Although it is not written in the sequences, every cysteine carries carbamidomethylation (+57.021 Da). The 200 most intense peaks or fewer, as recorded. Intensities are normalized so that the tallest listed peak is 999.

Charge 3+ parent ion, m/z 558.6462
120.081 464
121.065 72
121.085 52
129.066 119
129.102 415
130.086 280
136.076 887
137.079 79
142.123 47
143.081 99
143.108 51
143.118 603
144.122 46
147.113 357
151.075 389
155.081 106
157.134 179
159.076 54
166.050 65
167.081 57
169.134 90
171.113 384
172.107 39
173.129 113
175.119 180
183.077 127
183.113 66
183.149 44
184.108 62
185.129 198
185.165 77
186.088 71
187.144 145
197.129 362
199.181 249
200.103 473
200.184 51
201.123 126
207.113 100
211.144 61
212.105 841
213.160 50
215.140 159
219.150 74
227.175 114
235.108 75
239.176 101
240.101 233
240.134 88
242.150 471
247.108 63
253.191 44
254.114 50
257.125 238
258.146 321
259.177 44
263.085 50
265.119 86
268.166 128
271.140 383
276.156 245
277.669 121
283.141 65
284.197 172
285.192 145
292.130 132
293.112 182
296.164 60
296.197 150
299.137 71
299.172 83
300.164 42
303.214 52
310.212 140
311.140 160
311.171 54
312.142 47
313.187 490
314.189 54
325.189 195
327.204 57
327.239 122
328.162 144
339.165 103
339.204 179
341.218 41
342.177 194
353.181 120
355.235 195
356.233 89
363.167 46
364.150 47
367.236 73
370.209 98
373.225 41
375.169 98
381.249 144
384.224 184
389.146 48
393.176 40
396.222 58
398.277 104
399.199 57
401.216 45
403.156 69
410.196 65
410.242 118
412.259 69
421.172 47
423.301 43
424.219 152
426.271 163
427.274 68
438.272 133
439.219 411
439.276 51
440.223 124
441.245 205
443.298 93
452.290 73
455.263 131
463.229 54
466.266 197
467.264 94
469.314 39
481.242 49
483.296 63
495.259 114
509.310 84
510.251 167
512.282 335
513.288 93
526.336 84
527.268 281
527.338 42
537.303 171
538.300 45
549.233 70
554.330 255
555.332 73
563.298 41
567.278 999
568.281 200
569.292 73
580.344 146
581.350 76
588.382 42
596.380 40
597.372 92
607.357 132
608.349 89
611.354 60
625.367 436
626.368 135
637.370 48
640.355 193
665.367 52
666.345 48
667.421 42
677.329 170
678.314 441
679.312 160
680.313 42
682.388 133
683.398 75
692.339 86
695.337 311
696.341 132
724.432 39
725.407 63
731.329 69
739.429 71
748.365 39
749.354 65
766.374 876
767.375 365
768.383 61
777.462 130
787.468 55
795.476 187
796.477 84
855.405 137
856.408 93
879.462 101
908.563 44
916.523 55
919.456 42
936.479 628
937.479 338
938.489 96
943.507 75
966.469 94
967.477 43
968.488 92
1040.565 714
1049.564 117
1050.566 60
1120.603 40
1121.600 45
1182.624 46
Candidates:
1. IGIAAQALGIAQGAYEK, 0.99
Molecular formula: C75H124N20O23; Precursor mass error: +1.2 ppm; Share of listed intensity explained: 55%; Bonds covered: 15 of 16; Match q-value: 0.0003; Precursor neutral mass: 1672.917 Da; Order not fixed by the main ion series: I1-G2
Fragment ions:
129.07  int GA
129.10  y1-H2O
130.09  y1-NH3
136.08  Y immonium
137.08  Y immonium 13C
143.08  int AA
143.12  a2
144.12  a2 13C
147.11  y1
157.13  int IA-CO
171.11  b2
172.11  int AQ-CO
185.13  int IA
186.09  int QG
200.10  int AQ
207.11  int AY-CO
235.11  int AY
242.15  int GIA
257.13  int AQG
258.15  y2-H2O
265.12  int YE-CO
271.14  int AAQ
276.16  y2
284.20  b3
292.13  int GAY
293.11  int YE
313.19  int QAL
314.19  int QAL 13C
327.24  a4
328.16  int AQGA
339.17  y6-H2O 2+
342.18  int AAQA
355.24  b4
364.15  int AYE
370.21  int QALG
384.22  int IAAQ
398.28  a5
421.17  int GAYE
426.27  b5
427.27  b5 13C
439.22  y3
440.22  y3 13C
510.25  y4
526.34  a6
527.34  a6 13C
537.30  b6-NH3
554.33  b6
555.33  b6 13C
567.28  y5
568.28  y5 13C
597.37  a7
607.36  b7-H2O
625.37  b7
626.37  b7 13C
677.33  y6-H2O
678.31  y6-NH3
679.31  y6-NH3 13C
680.31  y6-NH3 13C2
695.34  y6
696.34  y6 13C
748.37  y7-H2O
749.35  y7-NH3
766.37  y7
767.38  y7 13C
768.38  y7 13C2
777.46  b9-H2O
795.48  b9
796.48  b9 13C
879.46  y8
908.56  b10
919.46  y9-NH3
936.48  y9
937.48  y9 13C
938.49  y9 13C2
1049.56  y10
1050.57  y10 13C
1120.60  y11
1121.60  y11 13C

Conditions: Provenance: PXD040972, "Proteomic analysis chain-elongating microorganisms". The sample: organism: Clostridium kluyveri-dominated enrichment culture; material: cell pellet; medium: mineral medium. Proteolysis was carried out with trypsin. Fragmentation: HCD; instrument: Q Exactive.